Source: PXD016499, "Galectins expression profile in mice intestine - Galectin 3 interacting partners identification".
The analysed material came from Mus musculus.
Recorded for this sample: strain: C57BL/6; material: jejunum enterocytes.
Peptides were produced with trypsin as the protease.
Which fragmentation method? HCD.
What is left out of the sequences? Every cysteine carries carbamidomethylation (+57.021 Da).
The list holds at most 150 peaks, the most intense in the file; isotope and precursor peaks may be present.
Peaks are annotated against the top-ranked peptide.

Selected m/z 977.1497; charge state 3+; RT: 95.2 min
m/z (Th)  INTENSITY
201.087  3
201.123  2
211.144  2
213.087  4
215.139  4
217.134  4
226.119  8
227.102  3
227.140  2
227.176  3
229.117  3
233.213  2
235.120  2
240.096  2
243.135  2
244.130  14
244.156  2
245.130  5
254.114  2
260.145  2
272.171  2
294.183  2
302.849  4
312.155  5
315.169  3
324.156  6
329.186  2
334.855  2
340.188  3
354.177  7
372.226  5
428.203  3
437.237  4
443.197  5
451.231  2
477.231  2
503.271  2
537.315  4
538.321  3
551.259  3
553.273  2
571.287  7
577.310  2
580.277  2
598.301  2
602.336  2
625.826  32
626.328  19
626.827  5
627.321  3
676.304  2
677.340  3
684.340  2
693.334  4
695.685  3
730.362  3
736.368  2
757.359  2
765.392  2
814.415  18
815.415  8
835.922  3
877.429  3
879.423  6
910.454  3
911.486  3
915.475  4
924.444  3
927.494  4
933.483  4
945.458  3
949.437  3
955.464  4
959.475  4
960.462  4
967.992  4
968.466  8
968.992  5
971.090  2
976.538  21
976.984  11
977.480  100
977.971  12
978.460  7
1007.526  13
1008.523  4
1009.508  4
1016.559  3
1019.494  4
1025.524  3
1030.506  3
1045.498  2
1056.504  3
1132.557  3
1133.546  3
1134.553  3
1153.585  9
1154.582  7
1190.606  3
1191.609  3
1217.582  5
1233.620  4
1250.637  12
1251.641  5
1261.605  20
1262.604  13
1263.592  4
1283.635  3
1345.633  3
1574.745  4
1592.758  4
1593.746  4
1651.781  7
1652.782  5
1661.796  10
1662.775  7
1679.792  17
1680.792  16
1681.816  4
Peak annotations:
201.087: int EA
211.144: int LP
213.087: int PD
215.139: int IE-CO
217.134: int PF-CO
226.119: y2-H2O
227.102: y2-NH3
243.135: int IE
244.130: y2
245.130: int PF
260.145: int MK
312.155: int PDV
324.156: int PPE
340.188: int IEP
372.226: y3
437.237: int PPEL
443.197: int PDVM
503.271: y4
571.287: int PDVMK
577.310: y10++
602.336: y5
625.826: y11++
626.328: y11++ M+1
626.827: y11++ M+2
814.415: y7
815.415: y7 M+1
910.454: y8-NH3
927.494: y8
1019.494: b9
1025.524: y18-NH3++
1132.557: b10
1153.585: y10
1154.582: y10 M+1
1190.606: y21++
1233.620: y11-NH3
1250.637: y11
1251.641: y11 M+1
1261.605: b11
1262.604: b11 M+1
1574.745: b14-H2O
1592.758: b14
1651.781: y15-NH3
1652.782: y15-NH3 M+1
1661.796: b15-H2O
1662.775: b15-NH3
1679.792: b15
1680.792: b15 M+1
Best candidate: ADDTFEALRIEPFSSPPELPDVMKPQ
Match confidence: very high
Mods: none
Error: +2.0 ppm
Bond coverage: 13 of 25
From protein: Elongin-B (Elob, P62869)
Protein positions: 81-106
Protein's organism: Mus musculus
Specificity: one end was not made by the enzyme